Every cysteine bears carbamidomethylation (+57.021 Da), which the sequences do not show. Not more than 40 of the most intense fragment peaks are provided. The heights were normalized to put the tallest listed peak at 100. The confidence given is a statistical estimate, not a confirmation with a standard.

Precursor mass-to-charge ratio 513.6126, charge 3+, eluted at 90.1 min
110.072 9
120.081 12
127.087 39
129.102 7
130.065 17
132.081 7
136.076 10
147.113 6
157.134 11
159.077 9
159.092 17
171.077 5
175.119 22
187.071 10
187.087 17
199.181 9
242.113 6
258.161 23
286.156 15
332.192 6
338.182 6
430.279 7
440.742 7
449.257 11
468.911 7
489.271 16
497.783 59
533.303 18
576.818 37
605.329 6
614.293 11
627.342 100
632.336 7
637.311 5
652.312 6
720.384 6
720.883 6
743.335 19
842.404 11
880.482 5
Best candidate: VWTSAPPPQRPFR (confident)
PTMs: none
Elemental formula: C72H107N21O17
Monoisotopic mass: 1537.8154 Da
Cleavages seen: 7 of 12
Organism: Homo sapiens
Observed mass: 1537.816 Da
Residues the ladder does not order: P7-F12
Ion assignments:
  120.081 Imm-F
  159.077 internal SA
  159.092 Imm-W
  175.119 y1
  258.161 a2
  286.156 b2
  440.742 y7-NH3 2+
  449.257 y7 2+
  489.271 y8-NH3 2+
  497.783 y8 2+
  533.303 y9 2+
  576.818 y10 2+
  627.342 y11 2+
  720.384 y12 2+
  720.883 y12 2+ 13C
  880.482 y7-NH3

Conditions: Sampled organism(s): Homo sapiens. The proteins had been digested by trypsin. Acquired with HCD fragmentation.